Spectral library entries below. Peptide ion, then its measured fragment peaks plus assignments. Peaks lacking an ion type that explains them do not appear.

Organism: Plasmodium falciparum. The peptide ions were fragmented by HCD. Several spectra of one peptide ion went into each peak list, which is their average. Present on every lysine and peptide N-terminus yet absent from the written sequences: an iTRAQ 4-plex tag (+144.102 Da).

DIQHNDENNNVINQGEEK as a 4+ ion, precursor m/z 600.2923
* 101.071,9 imm Q
* 102.055,12 imm E
* 110.072,32 imm H
* 145.109,20 intact tag
* 228.136,11 IN internal
* 229.094,18 NN internal
* 230.079,11 ND internal
* 243.110,15 NQ internal
* 260.137,16 b1
* 291.216,100 y1
* 319.674,8 b4²⁺
* 358.691,11 y5-H2O²⁺
* 373.223,11 b2
* 376.697,13 b5²⁺
* 402.250,27 y2-H2O
* 420.260,55 y2
* 434.210,40 b6²⁺
* 498.732,31 b7²⁺
* 501.283,35 b3
* 531.294,13 y3-H2O
* 547.243,9 b8-NH3²⁺
* 549.304,18 y3
* 555.753,45 b8²⁺
* 604.265,19 b9-NH3²⁺
* 606.326,75 y4
* 612.775,73 b9²⁺
* 638.342,15 b4
* 660.791,8 b10-H2O²⁺
* 661.284,39 b10-NH3²⁺
* 669.797,83 b10²⁺
* 670.295,95 b10²⁺+i
* 717.359,19 y5-NH3
* 719.330,19 b11²⁺
* 719.829,23 b11²⁺+i
* 734.386,11 y5
* 752.387,9 b5
* 831.402,13 y6-NH3
* 848.428,37 y6
* 867.415,11 b6
* 961.514,9 y7
Probability: 0.99

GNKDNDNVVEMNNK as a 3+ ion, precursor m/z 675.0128
* 229.118,2 VE internal
* 291.213,9 y1
* 325.672,2 y4²⁺
* 352.202,21 b4²⁺
* 405.256,13 y2
* 409.223,3 b5²⁺
* 439.730,3 y6²⁺
* 466.736,52 b6²⁺
* 502.277,3 y3-NH3
* 515.244,7 b7-NH3²⁺
* 519.299,24 y3
* 523.757,100 b7²⁺
* 573.290,99 b8²⁺
* 614.314,5 b9-NH3²⁺
* 622.825,35 b9²⁺
* 650.339,28 y4
* 669.006,14 p-H2O³⁺
* 669.337,49 p-NH3³⁺
* 678.826,3 b10-NH3²⁺
* 687.346,39 b10²⁺
* 703.397,3 b4
* 752.865,6 b11²⁺
* 761.365,6 y5-H2O
* 762.355,7 y5-NH3
* 779.380,54 y5
* 809.892,3 b12²⁺
* 861.427,4 y6-NH3
* 878.449,46 y6
* 932.465,4 b6
* 977.511,5 y7
* 1046.509,8 b7
* 1047.499,3 b7+i
* 1091.558,9 y8
* 1145.578,6 b8
* 1320.638,5 y10
Probability: 0.99